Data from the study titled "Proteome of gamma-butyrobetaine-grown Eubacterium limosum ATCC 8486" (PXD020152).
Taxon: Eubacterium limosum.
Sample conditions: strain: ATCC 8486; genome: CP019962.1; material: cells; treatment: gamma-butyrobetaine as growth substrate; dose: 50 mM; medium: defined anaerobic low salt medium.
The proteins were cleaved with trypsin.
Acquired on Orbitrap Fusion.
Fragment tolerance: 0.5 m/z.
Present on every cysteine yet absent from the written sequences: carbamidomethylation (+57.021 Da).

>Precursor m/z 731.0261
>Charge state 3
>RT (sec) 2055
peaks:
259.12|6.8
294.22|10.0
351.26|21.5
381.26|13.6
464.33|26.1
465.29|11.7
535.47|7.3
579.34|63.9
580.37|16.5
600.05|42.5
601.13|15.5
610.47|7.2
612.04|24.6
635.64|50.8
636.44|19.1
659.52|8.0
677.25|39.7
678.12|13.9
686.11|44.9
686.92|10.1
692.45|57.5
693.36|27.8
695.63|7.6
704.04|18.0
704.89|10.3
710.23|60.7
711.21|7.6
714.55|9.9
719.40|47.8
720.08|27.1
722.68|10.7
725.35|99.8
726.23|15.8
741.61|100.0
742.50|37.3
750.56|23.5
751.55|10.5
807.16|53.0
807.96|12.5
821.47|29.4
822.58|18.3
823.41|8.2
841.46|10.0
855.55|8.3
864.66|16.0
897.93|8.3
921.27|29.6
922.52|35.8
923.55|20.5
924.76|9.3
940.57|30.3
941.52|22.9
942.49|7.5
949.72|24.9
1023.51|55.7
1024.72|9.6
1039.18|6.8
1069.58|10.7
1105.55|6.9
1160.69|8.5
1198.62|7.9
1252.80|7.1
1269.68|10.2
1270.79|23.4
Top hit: PGILTQCAVEEATELDLGM(ox)K
Conf.: firm
Also possible: none in contention
Modified residues: oxidation on M19
Formula: C92H155N23O34S2
Monoisotopic mass: 2190.0548 Da
Precursor error: +0.8 ppm
Share of listed intensity explained: 61%
Backbone bonds with an ion: 13 of 19
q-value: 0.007
Protein's organism: Eubacterium limosum
Observed mass: 2190.056 Da
Order not fixed by the main ion series: P1-L4, T5-Q6, C7-A8, M19-K20
Labelled peaks:
- y2, 294.22
- y3, 351.26
- b4, 381.26
- y4, 464.33
- b10++, 535.47
- y5, 579.34
- y5 M+1, 580.37
- b11++, 600.05
- b6, 610.47
- b12++, 635.64
- b13++, 686.11
- y6, 692.45
- y6 M+1, 693.36
- precursor-H2O+++, 725.35
- b14-H2O++, 741.61
- b14++, 750.56
- b15++, 807.16
- y7, 821.47
- y7 M+1, 822.58
- b8, 841.46
- y15++ or b16-H2O++, 855.55
- b16++, 864.66
- b17++, 921.27
- y8, 922.52
- b9, 940.57
- b9 M+1, 941.52
- b18++, 949.72
- b10, 1069.58
- y10-NH3, 1105.55
- b11, 1198.62
- b12, 1269.68